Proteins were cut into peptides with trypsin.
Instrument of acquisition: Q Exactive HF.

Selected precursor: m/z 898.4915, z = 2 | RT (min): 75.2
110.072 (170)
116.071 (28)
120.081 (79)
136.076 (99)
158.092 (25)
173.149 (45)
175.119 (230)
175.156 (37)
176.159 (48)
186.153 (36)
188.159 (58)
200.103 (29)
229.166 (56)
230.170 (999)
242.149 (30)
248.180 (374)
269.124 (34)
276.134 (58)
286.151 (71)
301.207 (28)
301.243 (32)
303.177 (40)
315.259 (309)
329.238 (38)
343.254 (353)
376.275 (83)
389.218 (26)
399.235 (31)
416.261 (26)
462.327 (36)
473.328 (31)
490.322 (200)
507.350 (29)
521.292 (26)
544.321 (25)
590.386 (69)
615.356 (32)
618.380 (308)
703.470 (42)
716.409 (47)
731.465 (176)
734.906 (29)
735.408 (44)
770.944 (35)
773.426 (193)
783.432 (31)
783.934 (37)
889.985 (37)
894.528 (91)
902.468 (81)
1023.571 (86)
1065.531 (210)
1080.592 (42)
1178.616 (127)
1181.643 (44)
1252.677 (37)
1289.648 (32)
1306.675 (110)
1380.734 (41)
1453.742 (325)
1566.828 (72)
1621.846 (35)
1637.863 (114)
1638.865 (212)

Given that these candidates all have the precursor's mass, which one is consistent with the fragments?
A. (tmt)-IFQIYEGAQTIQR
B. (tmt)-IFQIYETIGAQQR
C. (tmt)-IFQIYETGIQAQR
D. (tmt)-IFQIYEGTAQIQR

D

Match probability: 99%
Ion assignments: {"175.119": "y1", "303.177": "y2", "416.261": "y3", "544.321": "y4", "615.356": "y5", "716.409": "y6", "773.426": "y7", "902.468": "y8", "1065.531": "y9", "1178.616": "y10", "1306.675": "y11", "1453.742": "y12", "343.254": "b1", "490.322": "b2", "618.380": "b3", "731.465": "b4", "894.528": "b5", "1023.571": "b6", "1080.592": "b7", "1181.643": "b8", "1252.677": "b9", "1380.734": "b10", "158.092": "y1-NH3", "286.151": "y2-NH3", "399.235": "y3-NH3", "1289.648": "y11-NH3", "315.259": "a1", "462.327": "a2", "590.386": "a3", "703.470": "a4", "889.985": "precursor-NH3++", "200.103": "int. AQ", "242.149": "int. QI", "276.134": "int. FQ", "389.218": "int. FQI", "120.081": "F immonium", "136.076": "Y immonium", "230.170": "whole tag"}